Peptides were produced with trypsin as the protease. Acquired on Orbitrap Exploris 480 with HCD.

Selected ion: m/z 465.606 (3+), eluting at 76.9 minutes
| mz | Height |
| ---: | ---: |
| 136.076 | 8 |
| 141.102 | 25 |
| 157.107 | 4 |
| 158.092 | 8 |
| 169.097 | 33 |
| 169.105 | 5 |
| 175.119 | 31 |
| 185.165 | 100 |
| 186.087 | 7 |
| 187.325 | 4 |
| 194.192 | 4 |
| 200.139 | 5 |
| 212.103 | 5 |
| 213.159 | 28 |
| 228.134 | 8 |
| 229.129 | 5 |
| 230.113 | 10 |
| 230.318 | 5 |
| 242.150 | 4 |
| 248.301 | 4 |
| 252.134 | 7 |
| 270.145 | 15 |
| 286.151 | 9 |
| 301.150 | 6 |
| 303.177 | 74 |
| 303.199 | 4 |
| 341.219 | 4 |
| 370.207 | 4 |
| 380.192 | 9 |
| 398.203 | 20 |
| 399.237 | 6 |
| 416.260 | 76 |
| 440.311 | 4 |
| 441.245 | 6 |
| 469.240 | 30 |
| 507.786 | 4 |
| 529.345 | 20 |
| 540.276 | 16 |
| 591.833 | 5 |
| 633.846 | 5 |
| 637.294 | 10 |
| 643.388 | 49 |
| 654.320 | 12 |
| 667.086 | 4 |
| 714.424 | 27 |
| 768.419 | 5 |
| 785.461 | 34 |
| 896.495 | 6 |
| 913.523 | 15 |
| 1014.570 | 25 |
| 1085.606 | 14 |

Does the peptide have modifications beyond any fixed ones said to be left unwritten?
No, nothing to report.

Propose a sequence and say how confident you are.
VIPATQAANILGAR
Estimated confidence: 99%

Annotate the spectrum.
175.119 (y1); 303.177 (y3); 416.260 (y4); 529.345 (y5); 643.388 (y6); 714.424 (y7); 785.461 (y8); 913.523 (y9); 1014.570 (y10); 507.786 (y10++); 1085.606 (y11); 591.833 (y12++); 213.159 (b2); 157.107 (y1-H2O); 158.092 (y1-NH3); 229.129 (y2-NH3); 286.151 (y3-NH3); 399.237 (y4-NH3); 896.495 (y9-NH3); 185.165 (a2); 141.102 (internal PA-CO); 169.097 (internal PA); 186.087 (internal AN); 200.139 (internal NI-CO); 212.103 (internal TQ-H2O); 228.134 (internal NI); 230.113 (internal TQ); 242.150 (internal LGA); 252.134 (internal PAT-H2O); 270.145 (internal PAT); 301.150 (internal ATQ); 341.219 (internal NIL); 370.207 (internal AANI); 398.203 (internal PATQ); 469.240 (internal PATQA); 540.276 (internal PATQAA)

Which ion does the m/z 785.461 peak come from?
Ion y8 is the peak at m/z 785.461: the last 8 residues (AANILGAR), charge 1+.